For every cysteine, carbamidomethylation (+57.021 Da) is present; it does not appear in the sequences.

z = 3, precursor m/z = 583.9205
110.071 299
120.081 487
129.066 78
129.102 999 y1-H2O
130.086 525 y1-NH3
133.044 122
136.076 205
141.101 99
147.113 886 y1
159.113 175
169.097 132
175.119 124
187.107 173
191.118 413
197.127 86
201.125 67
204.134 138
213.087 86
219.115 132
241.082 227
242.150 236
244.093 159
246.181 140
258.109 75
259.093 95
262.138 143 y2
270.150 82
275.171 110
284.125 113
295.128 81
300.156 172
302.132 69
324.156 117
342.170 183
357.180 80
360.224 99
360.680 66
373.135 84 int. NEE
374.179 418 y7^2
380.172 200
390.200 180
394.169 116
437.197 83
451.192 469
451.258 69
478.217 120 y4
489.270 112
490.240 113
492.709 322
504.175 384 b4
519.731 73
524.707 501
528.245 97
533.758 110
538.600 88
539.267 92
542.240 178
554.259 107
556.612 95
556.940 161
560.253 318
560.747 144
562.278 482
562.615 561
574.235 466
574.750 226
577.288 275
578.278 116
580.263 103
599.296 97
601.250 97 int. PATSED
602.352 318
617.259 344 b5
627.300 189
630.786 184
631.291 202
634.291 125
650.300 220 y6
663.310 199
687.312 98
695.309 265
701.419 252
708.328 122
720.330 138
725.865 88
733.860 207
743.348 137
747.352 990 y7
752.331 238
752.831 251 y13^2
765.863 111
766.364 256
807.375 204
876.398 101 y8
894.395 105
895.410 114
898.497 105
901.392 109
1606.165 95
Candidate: MNEEIQEEPATSEDK (0.99)
PTMs: none
Formula: C70H112N18O32S
Monoisotopic mass: 1748.7411 Da
Precursor mass error: -0.8 ppm
Backbone bonds with an ion: 9 of 14
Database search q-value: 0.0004
Precursor neutral mass: 1748.740 Da
Residues whose order the peaks leave open: M1-N2, Q6-E7, A10-T11, S12-E13
Probably co-isolated: AFDRHCNM(+15.99)VLENVK [z=3] - b2 219.115, y2 246.181, y3 360.224, y4 489.270, b4 490.240, y5 602.352, b5 627.300, y6 701.419

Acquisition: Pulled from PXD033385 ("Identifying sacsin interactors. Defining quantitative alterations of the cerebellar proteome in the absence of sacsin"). Organisms in this study: Homo sapiens and Mus musculus. Sample details: strain: C57BL/6; material: cerebellum; genotype: wild type; extract: whole tissue lysate (8 M urea); method: Orbitrap Exploris 480. The protease here was trypsin. Spectra were acquired by HCD fragmentation.